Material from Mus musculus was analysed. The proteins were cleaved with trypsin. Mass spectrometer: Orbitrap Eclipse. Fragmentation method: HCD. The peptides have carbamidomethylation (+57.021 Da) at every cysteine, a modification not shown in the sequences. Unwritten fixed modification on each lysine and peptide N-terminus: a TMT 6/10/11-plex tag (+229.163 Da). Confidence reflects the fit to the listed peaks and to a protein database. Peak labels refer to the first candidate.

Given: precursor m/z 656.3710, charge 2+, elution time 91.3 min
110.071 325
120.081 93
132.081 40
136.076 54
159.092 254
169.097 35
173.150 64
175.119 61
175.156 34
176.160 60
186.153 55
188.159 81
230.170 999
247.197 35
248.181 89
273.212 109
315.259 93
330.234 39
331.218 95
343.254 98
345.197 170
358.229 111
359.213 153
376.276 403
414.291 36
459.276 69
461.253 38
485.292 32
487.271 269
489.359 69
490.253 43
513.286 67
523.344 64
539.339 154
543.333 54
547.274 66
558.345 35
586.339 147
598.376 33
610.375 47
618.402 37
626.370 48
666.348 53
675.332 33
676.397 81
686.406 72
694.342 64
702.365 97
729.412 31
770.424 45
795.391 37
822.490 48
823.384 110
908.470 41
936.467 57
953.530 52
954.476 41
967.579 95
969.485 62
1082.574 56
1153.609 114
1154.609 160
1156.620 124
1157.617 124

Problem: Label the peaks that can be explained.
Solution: Imm-F = 120.081, tag ion = 230.170, a1 = 331.218, b1 = 359.213, y1 = 376.276, y2 = 489.359, b2 = 490.253, b3 = 547.274, y3 = 618.402, a4 = 666.348, b4 = 694.342, a5 = 795.391, y5 = 822.490, b5 = 823.384, a6 = 908.470, b6 = 936.467, y6 = 953.530

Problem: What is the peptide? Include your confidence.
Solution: EMGFELK
Probability correct: 99%

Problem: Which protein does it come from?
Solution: Ubiquitin-associated protein 1 (Ubap1, Q8BH48), residues 469 to 475.

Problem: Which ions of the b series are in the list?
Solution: b1, b2, b3, b4, b5 and b6.

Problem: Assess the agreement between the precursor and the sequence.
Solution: Calculated m/z 656.3728 implies an error of -2.7 ppm.

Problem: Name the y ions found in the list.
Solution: y1, y2, y3, y5 and y6.